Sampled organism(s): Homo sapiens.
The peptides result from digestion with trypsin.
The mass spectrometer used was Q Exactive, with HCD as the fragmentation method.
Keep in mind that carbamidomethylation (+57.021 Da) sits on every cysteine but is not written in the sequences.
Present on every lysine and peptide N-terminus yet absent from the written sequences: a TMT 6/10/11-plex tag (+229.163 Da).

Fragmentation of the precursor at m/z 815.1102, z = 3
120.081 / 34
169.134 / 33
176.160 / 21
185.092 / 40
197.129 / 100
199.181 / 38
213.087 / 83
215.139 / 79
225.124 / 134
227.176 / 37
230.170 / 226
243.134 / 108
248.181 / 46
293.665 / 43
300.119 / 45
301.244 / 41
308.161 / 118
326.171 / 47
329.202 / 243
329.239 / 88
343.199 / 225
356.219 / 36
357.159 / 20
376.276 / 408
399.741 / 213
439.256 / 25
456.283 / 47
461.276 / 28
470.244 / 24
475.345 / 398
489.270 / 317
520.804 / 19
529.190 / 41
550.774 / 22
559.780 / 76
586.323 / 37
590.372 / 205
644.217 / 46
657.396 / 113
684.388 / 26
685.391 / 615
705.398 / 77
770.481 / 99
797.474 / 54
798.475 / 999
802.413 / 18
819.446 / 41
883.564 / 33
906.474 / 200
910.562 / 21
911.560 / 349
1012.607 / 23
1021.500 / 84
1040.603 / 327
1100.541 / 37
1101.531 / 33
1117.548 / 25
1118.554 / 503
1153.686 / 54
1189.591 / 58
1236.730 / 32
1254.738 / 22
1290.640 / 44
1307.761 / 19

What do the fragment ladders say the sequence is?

A precursor at m/z 815.1102 with charge 3+ means a neutral mass of 2442.309 Da.

Starting from water plus a proton (19.018), the y series reads from the C-terminus:
y1 376.276: +357.258 = K(+229.16)
y2 475.345: +99.069 = V
y3 590.372: +115.027 = D
y4 705.398: +115.026 = D
y5 819.446: +114.048 = N
y6 906.474: +87.028 = S
y7 1021.500: +115.026 = D
y8 1118.554: +97.054 = P
y9 1189.591: +71.037 = A
y10 1290.640: +101.049 = T
Mass difference, last y ion to MH+: 1152.68 = an unread stretch

b ions: N-terminus first, starting mass one proton (1.007):
b1 329.239: +328.232 = V with the terminal +229.16
b2 489.270: +160.031 = C(+57.02)
b3 586.323: +97.053 = P
b4 685.391: +99.068 = V
b5 798.475: +113.084 = L/I
b6 911.560: +113.085 = L/I
b7 1040.603: +129.043 = E
b8 1153.686: +113.083 = L/I
b9 1254.738: +101.052 = T

The matched peptide reads VCPVLIELTAPDSNDDVK and has a calculated mass of 2442.308 Da. The mass differences alone cannot distinguish L from I.

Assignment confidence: 99%
Fragment assignments:
int PV-28	169.134
int PD-28	185.092
int PV	197.129
int LI-28	199.181
int PD	213.087
int LT	215.139
int IE-18	225.124
int LI	227.176
tag ion	230.170
int IE	243.134
int PDS	300.119
a1	301.244
b1	329.239
int LIE	356.219
int CPV	357.159
y1	376.276
a2	461.276
int CPVL	470.244
y2	475.345
b2	489.270
int PDSND	529.190
y8-18^2+	550.774
y8^2+	559.780
b3	586.323
y3	590.372
int PDSNDD	644.217
a4	657.396
b4	685.391
y4	705.398
a5	770.481
b5	798.475
y5-17	802.413
y5	819.446
a6	883.564
y6	906.474
b6	911.560
a7	1012.607
y7	1021.500
b7	1040.603
y8-18	1100.541
y8-17	1101.531
y8	1118.554
b8	1153.686
y9	1189.591
b9-18	1236.730
b9	1254.738
y10	1290.640
b10-18	1307.761